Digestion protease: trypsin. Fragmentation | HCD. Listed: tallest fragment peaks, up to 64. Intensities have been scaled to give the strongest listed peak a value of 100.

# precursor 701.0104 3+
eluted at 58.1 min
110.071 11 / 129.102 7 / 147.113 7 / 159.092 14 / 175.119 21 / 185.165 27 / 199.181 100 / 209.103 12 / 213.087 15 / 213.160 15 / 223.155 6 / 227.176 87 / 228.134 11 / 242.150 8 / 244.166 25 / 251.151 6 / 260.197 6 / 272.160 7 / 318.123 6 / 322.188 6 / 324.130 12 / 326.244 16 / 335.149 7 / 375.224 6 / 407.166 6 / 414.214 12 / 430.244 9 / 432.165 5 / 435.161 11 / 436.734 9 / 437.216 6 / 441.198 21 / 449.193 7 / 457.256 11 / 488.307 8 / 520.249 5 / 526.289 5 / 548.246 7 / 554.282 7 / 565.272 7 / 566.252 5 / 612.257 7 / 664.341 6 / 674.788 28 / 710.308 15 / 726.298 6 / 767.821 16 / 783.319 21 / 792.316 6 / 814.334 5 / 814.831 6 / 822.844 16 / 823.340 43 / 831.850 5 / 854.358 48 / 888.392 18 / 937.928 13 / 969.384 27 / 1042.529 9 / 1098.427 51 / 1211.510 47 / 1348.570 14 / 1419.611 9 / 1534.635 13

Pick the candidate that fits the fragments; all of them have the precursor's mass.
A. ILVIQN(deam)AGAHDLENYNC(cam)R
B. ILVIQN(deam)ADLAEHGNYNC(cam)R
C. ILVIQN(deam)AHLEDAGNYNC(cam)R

Final answer: C, ILVIQN(deam)AHLEDAGNYNC(cam)R.

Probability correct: 99%
Annotated peaks:
m/z 110.07: immonium H
m/z 175.12: y1
m/z 185.17: internal-LV-CO
m/z 199.18: a2
m/z 209.10: internal-AH
m/z 213.16: internal-LV
m/z 223.16: internal-HL-CO
m/z 227.18: b2
m/z 242.15: internal-IQ
m/z 251.15: internal-HL
m/z 318.12: y2-NH3
m/z 322.19: internal-AHL
m/z 324.13: internal-N(deam)AH
m/z 326.24: b3
m/z 335.15: y2
m/z 432.17: y3-NH3
m/z 437.22: internal-N(deam)AHL
m/z 449.19: y3
m/z 612.26: y4
m/z 674.79: y11++
m/z 710.31: y12++
m/z 726.30: y5
m/z 767.82: y13++
m/z 783.32: y6
m/z 822.84: y14-H2O++
m/z 823.34: y14-NH3++
m/z 831.85: y14++
m/z 854.36: y7
m/z 888.39: y15++
m/z 937.93: y16++
m/z 969.38: y8
m/z 1098.43: y9
m/z 1211.51: y10
m/z 1348.57: y11
m/z 1419.61: y12
m/z 1534.64: y13